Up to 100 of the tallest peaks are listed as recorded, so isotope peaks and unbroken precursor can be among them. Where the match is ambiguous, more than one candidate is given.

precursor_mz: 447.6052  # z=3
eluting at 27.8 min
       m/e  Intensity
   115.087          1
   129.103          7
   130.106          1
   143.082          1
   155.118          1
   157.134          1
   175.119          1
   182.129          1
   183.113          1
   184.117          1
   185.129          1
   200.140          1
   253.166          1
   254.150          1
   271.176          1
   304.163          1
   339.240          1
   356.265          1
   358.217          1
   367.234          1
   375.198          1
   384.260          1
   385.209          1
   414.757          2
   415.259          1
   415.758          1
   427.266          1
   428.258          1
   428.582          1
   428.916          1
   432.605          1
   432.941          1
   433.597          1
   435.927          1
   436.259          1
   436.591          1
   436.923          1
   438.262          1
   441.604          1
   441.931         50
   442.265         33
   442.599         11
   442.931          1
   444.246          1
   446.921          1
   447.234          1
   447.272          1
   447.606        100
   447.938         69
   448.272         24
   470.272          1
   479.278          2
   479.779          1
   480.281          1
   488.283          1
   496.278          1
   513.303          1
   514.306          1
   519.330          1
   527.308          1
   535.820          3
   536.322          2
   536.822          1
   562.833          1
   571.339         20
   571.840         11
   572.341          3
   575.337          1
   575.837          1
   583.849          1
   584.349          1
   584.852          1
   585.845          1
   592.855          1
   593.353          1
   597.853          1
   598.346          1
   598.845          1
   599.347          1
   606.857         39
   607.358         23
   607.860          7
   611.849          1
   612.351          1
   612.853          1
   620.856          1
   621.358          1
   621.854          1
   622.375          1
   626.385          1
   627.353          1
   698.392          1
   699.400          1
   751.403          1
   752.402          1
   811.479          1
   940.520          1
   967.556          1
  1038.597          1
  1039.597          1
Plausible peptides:
1. KAAIEIARLAER | 0.99
Share of listed intensity explained: 96%
Neutral mass: 1339.794 Da
Interpreted peaks: int AA-CO at 115.09, int AA at 143.08, int AI-CO at 157.13, y1 at 175.12, b2-H2O at 182.13, b2-NH3 at 183.11, b2-NH3 isotope at 184.12, int AI at 185.13, b2 at 200.14, b3-H2O at 253.17, b3-NH3 at 254.15, b3 at 271.18, y2 at 304.16, a4 at 356.27, y6++ at 358.22, b4-NH3 at 367.23, y3 at 375.20, b4 at 384.26, int AAIE at 385.21, y7++ at 414.76, y7++ isotope at 415.26, y7++ 2nd isotope at 415.76, b8++ at 427.27, precursor-H2O+++ at 441.60, precursor-NH3+++ at 441.93, precursor-NH3+++ isotope at 442.27, precursor-NH3+++ 2nd isotope at 442.60, precursor-NH3+++ 3rd isotope at 442.93, precursor+++ at 447.61, precursor+++ isotope at 447.94, precursor+++ 2nd isotope at 448.27, y4-H2O at 470.27, y8++ at 479.28, y8++ isotope at 479.78, y8++ 2nd isotope at 480.28, y4 at 488.28, b5-NH3 at 496.28, b5 at 513.30, b5 isotope at 514.31, b10++ at 519.33, y9-NH3++ at 527.31, y9++ at 535.82, y9++ isotope at 536.32, y9++ 2nd isotope at 536.82, y10++ at 571.34, y10++ isotope at 571.84, y10++ 2nd isotope at 572.34, b11-NH3++ at 575.34, b11-NH3++ isotope at 575.84, b11++ at 583.85, b11++ isotope at 584.35, b11++ 2nd isotope at 584.85, y11-H2O++ at 597.85, y11-NH3++ at 598.35, y11-NH3++ isotope at 598.85, y11-NH3++ 2nd isotope at 599.35, y11++ at 606.86, y11++ isotope at 607.36, y11++ 2nd isotope at 607.86, b6 at 626.39, y5-NH3 at 627.35, y6-NH3 at 698.39, y6-NH3 isotope at 699.40, y7-NH3 at 811.48, y8-NH3 at 940.52

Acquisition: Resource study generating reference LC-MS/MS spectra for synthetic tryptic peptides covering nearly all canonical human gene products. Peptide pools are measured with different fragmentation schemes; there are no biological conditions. The sample: run type: standard. The technique used to fragment the peptides was HCD. The sample consists of synthetic peptides.